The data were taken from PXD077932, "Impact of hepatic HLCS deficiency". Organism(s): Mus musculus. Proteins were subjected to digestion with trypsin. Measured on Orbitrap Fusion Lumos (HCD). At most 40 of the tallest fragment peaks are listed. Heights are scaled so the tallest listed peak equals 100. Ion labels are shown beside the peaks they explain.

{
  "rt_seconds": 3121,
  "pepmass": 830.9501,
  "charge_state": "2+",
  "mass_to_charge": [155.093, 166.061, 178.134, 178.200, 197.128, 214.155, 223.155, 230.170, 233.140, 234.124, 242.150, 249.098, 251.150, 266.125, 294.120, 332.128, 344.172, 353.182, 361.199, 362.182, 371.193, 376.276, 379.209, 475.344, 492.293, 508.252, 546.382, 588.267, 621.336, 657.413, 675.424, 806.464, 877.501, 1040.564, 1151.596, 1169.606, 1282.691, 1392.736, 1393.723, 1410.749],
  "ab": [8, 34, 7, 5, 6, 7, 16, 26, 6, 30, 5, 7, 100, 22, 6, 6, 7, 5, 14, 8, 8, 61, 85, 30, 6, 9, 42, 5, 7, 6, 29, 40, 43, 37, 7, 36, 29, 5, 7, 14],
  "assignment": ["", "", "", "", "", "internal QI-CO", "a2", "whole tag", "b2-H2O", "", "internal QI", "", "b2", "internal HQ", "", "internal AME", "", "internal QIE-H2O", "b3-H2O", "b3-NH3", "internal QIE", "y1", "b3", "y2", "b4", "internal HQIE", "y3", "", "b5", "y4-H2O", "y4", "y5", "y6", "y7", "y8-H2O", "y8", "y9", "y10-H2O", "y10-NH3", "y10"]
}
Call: IHQIEYAMEAVK(+229.16)
Confidence: confident
Other contenders: nothing close
Mass error: -0.0 ppm
Matched intensity: 86%
Protein's organism: Mus musculus
Observed mass: 1659.886 Da
Order taken from the database: I1-H2